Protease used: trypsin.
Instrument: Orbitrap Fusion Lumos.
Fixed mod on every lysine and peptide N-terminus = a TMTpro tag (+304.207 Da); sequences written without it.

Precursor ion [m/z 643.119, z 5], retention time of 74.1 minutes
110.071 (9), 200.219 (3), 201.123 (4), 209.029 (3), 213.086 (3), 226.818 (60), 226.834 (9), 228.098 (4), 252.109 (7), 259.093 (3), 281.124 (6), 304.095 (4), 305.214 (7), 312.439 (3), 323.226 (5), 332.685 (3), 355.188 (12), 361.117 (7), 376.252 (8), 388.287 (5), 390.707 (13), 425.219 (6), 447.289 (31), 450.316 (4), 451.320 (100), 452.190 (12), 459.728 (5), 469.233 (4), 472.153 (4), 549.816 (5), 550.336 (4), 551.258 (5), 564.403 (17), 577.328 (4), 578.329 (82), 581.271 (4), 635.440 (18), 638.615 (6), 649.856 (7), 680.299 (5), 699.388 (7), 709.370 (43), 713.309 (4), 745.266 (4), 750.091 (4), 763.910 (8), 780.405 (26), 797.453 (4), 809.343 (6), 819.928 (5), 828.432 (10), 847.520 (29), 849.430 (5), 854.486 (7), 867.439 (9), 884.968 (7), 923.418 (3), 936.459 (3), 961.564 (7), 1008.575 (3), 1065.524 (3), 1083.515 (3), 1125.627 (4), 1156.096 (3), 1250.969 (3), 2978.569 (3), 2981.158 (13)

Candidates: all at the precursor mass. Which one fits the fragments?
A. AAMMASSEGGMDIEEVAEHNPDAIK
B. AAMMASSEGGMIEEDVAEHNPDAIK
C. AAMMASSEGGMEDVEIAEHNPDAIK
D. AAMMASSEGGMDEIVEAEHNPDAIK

Option A. How many b and y ions match? 18 for A, 15 for B, 14 for C and 16 for D.

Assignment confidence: 99%
What each peak is: imm. H (110.071), internal PD (213.086), internal HN (252.109), internal EE (259.093), internal GMD (304.095), tag ion (305.214), internal GGMD (361.117), b1 (376.252), b2 (447.289), y1 (451.320), internal AEHN (452.190), y7²⁺ (549.816), a3 (550.336), y2 (564.403), b3 (578.329), y3 (635.440), y9²⁺ (649.856), y10²⁺ (699.388), b4 (709.370), y11²⁺ (763.910), b5 (780.405), y12²⁺ (828.432), y5 (847.520), b6-H2O (849.430), b6 (867.439), y13²⁺ (884.968), b7-H2O (936.459), y6 (961.564), b8 (1083.515)